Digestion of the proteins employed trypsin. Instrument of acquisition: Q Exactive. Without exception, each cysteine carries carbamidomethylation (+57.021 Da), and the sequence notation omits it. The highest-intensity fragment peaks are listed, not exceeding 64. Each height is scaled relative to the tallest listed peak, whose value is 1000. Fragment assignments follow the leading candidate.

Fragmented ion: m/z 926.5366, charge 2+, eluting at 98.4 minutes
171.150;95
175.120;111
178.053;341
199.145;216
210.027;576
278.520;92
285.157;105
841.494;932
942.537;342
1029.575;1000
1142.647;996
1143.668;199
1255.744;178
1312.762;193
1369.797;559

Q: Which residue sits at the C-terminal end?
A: Arginine (R)

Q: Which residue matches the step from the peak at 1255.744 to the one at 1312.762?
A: Spacing 57.018 -> glycine (G), residue mass 57.021.

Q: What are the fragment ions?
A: y1 = 175.120, y8 = 841.494, y9 = 942.537, y10 = 1029.575, y12 = 1255.744, y13 = 1312.762, y14 = 1369.797, b2 = 199.145, a2 = 171.150, int(VGQ) = 285.157

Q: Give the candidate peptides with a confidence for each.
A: VVVGQGGILSTPAASNLIR (prob. 99%)